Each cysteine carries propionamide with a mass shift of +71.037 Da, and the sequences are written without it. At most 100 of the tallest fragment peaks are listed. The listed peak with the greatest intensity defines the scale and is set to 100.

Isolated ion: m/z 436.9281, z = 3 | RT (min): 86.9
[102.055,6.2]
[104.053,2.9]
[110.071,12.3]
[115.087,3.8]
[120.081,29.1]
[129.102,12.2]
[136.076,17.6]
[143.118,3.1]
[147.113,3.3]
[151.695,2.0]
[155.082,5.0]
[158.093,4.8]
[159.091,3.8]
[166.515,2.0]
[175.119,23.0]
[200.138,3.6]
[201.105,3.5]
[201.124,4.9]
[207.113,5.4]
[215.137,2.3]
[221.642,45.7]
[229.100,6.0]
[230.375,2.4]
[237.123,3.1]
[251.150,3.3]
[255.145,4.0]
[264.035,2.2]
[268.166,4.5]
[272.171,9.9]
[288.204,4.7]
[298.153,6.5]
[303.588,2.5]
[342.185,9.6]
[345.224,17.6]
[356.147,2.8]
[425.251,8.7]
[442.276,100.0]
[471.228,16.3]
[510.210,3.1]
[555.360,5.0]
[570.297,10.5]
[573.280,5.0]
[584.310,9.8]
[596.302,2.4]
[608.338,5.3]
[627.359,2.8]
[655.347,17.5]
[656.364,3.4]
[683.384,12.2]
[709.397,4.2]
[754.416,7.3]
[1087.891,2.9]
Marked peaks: 175.119 y1 +R, 288.204 y2 +L, 345.224 y3 +G, 442.276 y4 +P, 221.642 y4^2+, 555.360 y5 +L, 570.297 b5, 683.384 b6 +L, 754.416 b7 +A, 158.093 y1-NH3, 425.251 y4-NH3, 155.082 internal PG, 201.105 internal PM-CO, 229.100 internal PM, 268.166 internal LPG, 342.185 internal PML, 471.228 internal PMLE, 584.310 internal PMLEL, 655.347 internal PMLELA, 102.055 imm(E), 104.053 imm(M)
Best candidate: VPMLELALPGLR
Confidence in the match: confident, 99%
Modified residues: none
Formula: C60H105N15O15S
Calculated mass: 1307.7635 Da
Matched intensity: 65%
Bonds covered: 7 of 11
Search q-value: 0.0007
Species: Bos taurus

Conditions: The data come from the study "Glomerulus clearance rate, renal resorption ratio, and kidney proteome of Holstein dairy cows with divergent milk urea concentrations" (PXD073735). Sample origin: Bos taurus. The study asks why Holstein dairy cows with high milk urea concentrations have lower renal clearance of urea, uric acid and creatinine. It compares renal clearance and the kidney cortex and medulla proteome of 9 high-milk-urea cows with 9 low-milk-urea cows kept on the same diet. The sample: strain: German Holstein; material: kidney cortex and medulla; medium: total mixed ration, 15% crude protein. Digested with trypsin. Run on Q Exactive HF.